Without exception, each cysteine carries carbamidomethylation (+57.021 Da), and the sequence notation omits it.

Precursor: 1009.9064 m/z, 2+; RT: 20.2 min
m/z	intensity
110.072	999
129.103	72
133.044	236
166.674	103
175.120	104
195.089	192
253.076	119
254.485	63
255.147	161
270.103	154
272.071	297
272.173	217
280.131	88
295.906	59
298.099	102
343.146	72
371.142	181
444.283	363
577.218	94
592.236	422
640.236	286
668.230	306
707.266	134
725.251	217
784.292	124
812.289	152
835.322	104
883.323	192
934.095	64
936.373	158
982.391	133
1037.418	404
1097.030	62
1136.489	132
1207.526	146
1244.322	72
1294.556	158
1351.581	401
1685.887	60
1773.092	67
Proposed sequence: (-17.03)-QCVCHGSAVTTQDCCPR
How sure: 0.99
Modifications: cyclisation to pyroglutamate on the N-terminus
Elemental formula: C77H123N27O29S4
Mass error: +5.9 ppm
Explained intensity: 83%
From protein: Perforin-1 (PRF1, P14222)
Organism: Homo sapiens
Observed mass: 2017.798 Da
Peak annotations: 110.072 [imm. H]; 592.236 [y(4)]; 1037.418 [y(8)]; 1351.581 [y(12)]; 668.230 [b(5)]; 272.071 [b(2)]; 640.236 [a(5)]; 133.044 [imm. C(cam)]; 725.251 [b(6)]; 272.173 [y(2)]; 883.323 [b(8)]; 195.089 [int HG]; 371.142 [b(3)]; 255.147 [y(2)-NH3]; 936.373 [y(7)]; 1294.556 [y(11)]; 270.103 [int CH-CO]; 812.289 [b(7)]; 1207.526 [y(10)]; 707.266 [y(5)]; 982.391 [b(9)]; 1136.489 [y(9)]; 784.292 [a(7)]; 175.120 [y(1)]; 835.322 [y(6)]; 298.099 [int CH]; 343.146 [a(3)]

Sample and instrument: Sample organism: Homo sapiens. Experimental condition: clinical group: histologically normal; time: adult; material: natural killer cells; extract: basic reversed-phase peptide fractionation; method: basic reversed-phase fractionation, LTQ Orbitrap Velos; fraction: 05. Frag. method: HCD.